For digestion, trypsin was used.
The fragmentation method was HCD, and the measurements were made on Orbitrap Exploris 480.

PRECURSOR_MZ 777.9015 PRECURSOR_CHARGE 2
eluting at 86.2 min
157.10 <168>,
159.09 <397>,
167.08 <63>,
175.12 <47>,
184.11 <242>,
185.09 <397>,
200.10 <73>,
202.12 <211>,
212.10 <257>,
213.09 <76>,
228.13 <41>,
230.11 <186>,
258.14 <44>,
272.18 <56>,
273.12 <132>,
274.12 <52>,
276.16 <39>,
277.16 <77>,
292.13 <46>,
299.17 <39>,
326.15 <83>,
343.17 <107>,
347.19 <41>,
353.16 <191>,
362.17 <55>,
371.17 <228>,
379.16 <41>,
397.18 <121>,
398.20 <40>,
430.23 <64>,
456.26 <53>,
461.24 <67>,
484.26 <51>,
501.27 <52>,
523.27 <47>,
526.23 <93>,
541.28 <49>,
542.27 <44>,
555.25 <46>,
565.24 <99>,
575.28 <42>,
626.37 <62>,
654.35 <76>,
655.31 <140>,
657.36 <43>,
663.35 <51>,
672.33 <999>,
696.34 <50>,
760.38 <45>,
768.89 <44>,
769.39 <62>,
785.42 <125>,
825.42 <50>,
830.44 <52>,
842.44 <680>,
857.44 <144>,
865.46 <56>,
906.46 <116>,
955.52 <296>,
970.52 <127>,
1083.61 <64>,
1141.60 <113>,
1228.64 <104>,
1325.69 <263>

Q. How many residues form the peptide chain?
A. 14 amino acid residues.

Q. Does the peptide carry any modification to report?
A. No, there is none to report.

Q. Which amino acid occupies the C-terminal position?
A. Lysine (K).

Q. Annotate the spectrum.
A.
- y_2 +EK, 276.16
- y_3 +A, 347.19
- y_4 +N, 461.24
- y_5 +N, 575.28
- y_6 +P, 672.33
- y_7 +L, 785.42
- y_8 +G, 842.44
- y_9 +L, 955.52
- y_10 +W, 1141.60
- y_11 +S, 1228.64
- y_12 +P, 1325.69
- y_12++, 663.35
- b_2 +QT, 230.11
- y_2-H2O, 258.14
- y_6-NH3, 655.31
- b_2-H2O, 212.10
- b_2-NH3, 213.09
- b_6-NH3, 696.34
- b_8-H2O, 865.46
- a_2, 202.12
- a_3, 299.17
- precursor-H2O++, 768.89
- precursor-NH3++, 769.39
- int. PS-CO, 157.10
- int. PS-H2O, 167.08
- int. PS, 185.09
- int. SW, 274.12
- int. PNN, 326.15
- int. PSW-H2O, 353.16
- int. PSW, 371.17
- int. PSWL, 484.26
- int. PNNAE, 526.23
- immonium W, 159.09

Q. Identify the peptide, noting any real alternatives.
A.
* QTPSWLGLPNNAEK [confident]

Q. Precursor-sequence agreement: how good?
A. The theoretical value, m/z 777.8992, yields a relative error of +3.0 ppm.

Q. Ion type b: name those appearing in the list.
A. b2.